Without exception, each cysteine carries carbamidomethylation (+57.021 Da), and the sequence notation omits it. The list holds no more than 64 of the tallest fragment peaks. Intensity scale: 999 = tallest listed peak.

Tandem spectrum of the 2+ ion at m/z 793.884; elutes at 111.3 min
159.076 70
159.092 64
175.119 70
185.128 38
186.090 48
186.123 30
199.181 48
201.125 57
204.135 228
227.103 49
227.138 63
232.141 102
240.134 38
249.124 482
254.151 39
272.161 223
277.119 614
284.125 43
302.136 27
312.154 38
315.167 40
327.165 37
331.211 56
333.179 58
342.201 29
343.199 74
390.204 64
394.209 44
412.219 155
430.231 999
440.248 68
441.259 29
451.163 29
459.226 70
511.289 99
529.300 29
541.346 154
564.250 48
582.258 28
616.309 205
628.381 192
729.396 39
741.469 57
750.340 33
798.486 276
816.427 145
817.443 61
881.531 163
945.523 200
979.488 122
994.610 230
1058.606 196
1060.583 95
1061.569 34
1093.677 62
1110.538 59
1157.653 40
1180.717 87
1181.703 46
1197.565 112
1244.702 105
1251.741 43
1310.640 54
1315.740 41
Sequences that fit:
1. FELSMYSLWPEGK (0.99)
Mods: none
Theoretical neutral mass: 1585.7487 Da
Organism: Bombyx mori
Neutral mass: 1585.753 Da
Marked peaks: 430.231 [y4], 277.119 [b2], 249.124 [a2], 204.135 [y2], 616.309 [y5], 412.219 [y4-H2O], 816.427 [y7], 979.488 [y8], 1197.565 [y10], 459.226 [b4-H2O], 390.204 [b3], 159.092 [immonium W], 1110.538 [y9], 333.179 [y3], 201.125 [internal LS], 1310.640 [y11], 227.103 [internal PE], 284.125 [internal PEG], 315.167 [y3-H2O], 729.396 [y6], 186.123 [y2-H2O]
Further peaks fit a co-eluting peptide: SALASVIM(ox)GLSPIVGR [z=2] - 159.076 [b2], 175.119 [y1], 232.141 [y2], 272.161 [b3], 331.211 [y3], 343.199 [b4], 529.300 [b6], 541.346 [y5], 628.381 [y6], 741.469 [y7], 798.486 [y8], 945.523 [y9], 1058.606 [y10], 1244.702 [y12], 1315.740 [y13]

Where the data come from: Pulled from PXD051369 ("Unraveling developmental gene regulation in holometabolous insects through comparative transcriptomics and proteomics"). The sample was prepared from Bombyx mori. Recorded for this sample: material: whole animal; time: pupa, day 3 post-pupation; stage: pupa. The sample was digested using trypsin. Measured on Orbitrap Exploris 480 (HCD).